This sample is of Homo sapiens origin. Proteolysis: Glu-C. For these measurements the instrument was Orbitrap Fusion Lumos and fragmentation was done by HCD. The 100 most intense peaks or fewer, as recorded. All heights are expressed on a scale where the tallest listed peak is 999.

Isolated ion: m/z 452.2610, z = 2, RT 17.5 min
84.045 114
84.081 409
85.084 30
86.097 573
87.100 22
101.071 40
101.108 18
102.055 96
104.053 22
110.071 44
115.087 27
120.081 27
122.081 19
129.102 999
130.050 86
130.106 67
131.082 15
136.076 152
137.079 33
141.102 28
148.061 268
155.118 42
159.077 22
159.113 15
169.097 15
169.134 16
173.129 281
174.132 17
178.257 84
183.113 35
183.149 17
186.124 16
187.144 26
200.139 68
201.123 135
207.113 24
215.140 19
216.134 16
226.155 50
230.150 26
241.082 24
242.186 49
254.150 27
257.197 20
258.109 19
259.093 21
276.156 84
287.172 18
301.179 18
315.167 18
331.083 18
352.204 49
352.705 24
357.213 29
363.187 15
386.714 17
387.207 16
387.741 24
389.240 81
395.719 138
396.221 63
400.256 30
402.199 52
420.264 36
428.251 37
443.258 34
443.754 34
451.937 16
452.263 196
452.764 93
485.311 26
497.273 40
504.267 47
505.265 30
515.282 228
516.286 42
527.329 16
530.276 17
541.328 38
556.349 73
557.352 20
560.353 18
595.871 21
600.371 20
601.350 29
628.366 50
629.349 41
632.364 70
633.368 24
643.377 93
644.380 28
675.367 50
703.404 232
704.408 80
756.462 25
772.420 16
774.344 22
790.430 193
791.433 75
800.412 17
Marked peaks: 84.045 = immonium E-18, 84.081 = immonium K-17, 85.084 = immonium K-17 isotope, 86.097 = immonium L/I, 87.100 = immonium L/I isotope, 101.108 = immonium K, 102.055 = immonium E, 130.050 = y1-18, 131.082 = int. SA-28, 148.061 = y1, 159.077 = int. SA, 173.129 = a2, 174.132 = a2 isotope, 183.113 = b2-18, 200.139 = int. AK, 201.123 = b2, 242.186 = int. LK, 254.150 = b3-18, 276.156 = y2, 287.172 = int. SAK, 315.167 = int. AKD, 352.204 = y6^2, 352.705 = y6^2 isotope, 357.213 = int. KDL, 386.714 = y7-18^2, 387.207 = y7-17^2, 389.240 = y3, 395.719 = y7^2, 396.221 = y7^2 isotope, 400.256 = b4, 402.199 = int. SAKD, 428.251 = int. AKDL, 443.258 = p-18^2, 452.263 = p^2, 452.764 = p^2 isotope, 485.311 = int. KDLK, 497.273 = b5-18, 504.267 = y4, 505.265 = y4 isotope, 515.282 = b5, 516.286 = b5 isotope, 600.371 = a6, 628.366 = b6, 632.364 = y5, 633.368 = y5 isotope, 703.404 = y6, 704.408 = y6 isotope, 756.462 = b7, 772.420 = y7-18, 790.430 = y7, 791.433 = y7 isotope
Candidates, best first:
1) LSAKDLKE - 99%
Elemental formula: C39H70N10O14
Theoretical neutral mass: 902.5073 Da
Precursor mass error: +0.2 ppm
Bonds covered: 7 of 7